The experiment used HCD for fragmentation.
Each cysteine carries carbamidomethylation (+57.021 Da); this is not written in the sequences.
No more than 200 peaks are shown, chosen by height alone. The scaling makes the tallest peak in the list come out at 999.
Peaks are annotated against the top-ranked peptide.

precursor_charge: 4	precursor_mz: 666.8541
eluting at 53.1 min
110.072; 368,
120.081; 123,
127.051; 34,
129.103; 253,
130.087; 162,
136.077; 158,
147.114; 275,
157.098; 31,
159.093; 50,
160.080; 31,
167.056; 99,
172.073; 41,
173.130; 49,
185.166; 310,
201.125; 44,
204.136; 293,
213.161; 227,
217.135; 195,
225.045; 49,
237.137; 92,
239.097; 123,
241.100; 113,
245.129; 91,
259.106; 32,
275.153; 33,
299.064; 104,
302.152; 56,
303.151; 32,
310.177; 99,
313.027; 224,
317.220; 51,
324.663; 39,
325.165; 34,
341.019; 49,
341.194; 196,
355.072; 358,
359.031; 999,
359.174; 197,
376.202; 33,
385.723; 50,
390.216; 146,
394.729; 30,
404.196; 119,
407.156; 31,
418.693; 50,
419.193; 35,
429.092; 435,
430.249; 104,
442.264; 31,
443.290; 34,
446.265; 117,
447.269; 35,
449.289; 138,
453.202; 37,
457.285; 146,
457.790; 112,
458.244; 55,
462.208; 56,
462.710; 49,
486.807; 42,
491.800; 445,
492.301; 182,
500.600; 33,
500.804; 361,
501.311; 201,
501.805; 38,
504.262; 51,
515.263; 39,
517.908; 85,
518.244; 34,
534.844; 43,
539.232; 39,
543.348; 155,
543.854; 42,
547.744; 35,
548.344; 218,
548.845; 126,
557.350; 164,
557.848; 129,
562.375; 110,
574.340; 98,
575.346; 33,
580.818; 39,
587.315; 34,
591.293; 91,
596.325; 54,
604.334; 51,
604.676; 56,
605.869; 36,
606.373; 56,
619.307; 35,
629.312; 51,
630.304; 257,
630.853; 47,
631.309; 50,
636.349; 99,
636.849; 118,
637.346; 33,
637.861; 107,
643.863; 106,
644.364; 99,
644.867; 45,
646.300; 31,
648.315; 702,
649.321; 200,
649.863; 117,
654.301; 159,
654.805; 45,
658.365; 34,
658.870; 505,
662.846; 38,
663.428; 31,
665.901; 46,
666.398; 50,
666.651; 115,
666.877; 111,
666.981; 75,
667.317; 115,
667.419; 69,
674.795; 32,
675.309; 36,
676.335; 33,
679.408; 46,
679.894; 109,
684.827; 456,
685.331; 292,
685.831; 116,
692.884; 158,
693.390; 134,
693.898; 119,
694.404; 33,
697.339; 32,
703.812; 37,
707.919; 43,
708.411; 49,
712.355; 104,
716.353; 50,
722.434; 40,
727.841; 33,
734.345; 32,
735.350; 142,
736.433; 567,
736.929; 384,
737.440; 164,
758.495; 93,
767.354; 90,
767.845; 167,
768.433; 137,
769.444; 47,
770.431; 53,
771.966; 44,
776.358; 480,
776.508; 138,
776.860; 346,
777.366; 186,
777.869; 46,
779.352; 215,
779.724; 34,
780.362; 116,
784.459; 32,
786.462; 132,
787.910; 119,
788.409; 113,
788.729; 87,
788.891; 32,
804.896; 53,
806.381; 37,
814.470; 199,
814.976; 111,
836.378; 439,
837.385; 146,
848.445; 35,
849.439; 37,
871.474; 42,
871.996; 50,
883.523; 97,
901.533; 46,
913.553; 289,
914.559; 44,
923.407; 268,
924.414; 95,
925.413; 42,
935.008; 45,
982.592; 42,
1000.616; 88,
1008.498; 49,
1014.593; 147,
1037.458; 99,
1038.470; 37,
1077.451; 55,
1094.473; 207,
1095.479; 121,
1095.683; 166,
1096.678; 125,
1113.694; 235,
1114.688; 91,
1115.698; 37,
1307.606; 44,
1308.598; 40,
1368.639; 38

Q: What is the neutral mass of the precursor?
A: 2663.387 Da, calculated as (m/z − 1.00728) × 4.

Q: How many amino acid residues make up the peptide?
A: It has 26 residues.

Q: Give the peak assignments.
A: 110.07: imm H, 120.08: imm F, 129.10: y(1)-H2O, 130.09: y(1)-NH3, 136.08: imm Y, 147.11: y(1), 157.10: int. GV, 172.07: int. GN, 173.13: int. SL-CO, 185.17: a(2), 201.13: int. SL, 204.14: y(2), 213.16: b(2), 217.14: int. PF-CO, 237.14: int. VH, 245.13: int. PF, 259.11: int. GNS, 302.15: int. PFG, 324.66: y(6) 2+, 325.17: y(6) 2+ iso1, 341.19: y(3), 359.17: int. PFGG, 418.69: y(8) 2+, 419.19: y(8) 2+ iso1, 449.29: b(4), 453.20: y(9)-H2O 2+, 457.29: b(8) 2+, 457.79: b(8) 2+ iso1, 458.24: int. PFGGV, 462.21: y(9) 2+, 462.71: y(9) 2+ iso1, 491.80: b(9)-H2O 2+, 492.30: b(9)-H2O 2+ iso1, 500.80: b(9) 2+, 504.26: y(4), 515.26: int. PFGGVG, 517.91: y(16) 3+, 518.24: y(16) 3+ iso1, 539.23: y(11)-NH3 2+, 547.74: y(11) 2+, 548.34: b(10)-H2O 2+, 548.85: b(10)-H2O 2+ iso1, 557.35: b(10) 2+, 557.85: b(10) 2+ iso1, 562.38: b(5), 591.29: y(5), 605.87: b(11) 2+, 630.30: y(19) 3+, 648.32: y(6), 649.32: y(6) iso1, 654.30: y(14) 2+, 654.81: y(14) 2+ iso1, 663.43: b(6), 679.41: b(12) 2+, 707.92: b(13) 2+, 727.84: y(15) 2+, 736.43: b(14) 2+, 736.93: b(14) 2+ iso1, 758.50: b(7)-H2O, 767.35: y(16)-H2O 2+, 767.85: y(16)-NH3 2+, 776.36: y(16) 2+, 776.51: b(7), 776.86: y(16) 2+ iso1, 777.37: y(16) 2+ iso2, 777.87: y(16) 2+ iso3, 779.35: y(7), 780.36: y(7) iso1, 814.47: b(16) 2+, 814.98: b(16) 2+ iso1, 836.38: y(8), 837.39: y(8) iso1, 913.55: b(8), 914.56: b(8) iso1, 923.41: y(9), 924.41: y(9) iso1, 925.41: y(9) iso2, 935.01: b(19)-NH3 2+, 982.59: b(9)-H2O, 1000.62: b(9), 1037.46: y(10), 1038.47: y(10) iso1, 1077.45: y(11)-NH3, 1094.47: y(11), 1095.48: y(11) iso1, 1095.68: b(10)-H2O, 1096.68: b(10)-H2O iso1, 1113.69: b(10), 1114.69: b(10) iso1, 1115.70: b(10) iso2, 1307.61: y(14), 1308.60: y(14) iso1

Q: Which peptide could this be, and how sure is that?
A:
1) VIVHITLHSLPFGGVGNSGMGSYHGK, near certain

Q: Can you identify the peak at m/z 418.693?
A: m/z 418.693, ion y(8) 2+, the last 8 residues (GMGSYHGK), charge 2+.

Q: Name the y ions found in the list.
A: y1, y2, y3, y4, y5, y6, y7, y8, y9, y10, y11, y14, y15, y16 and y19.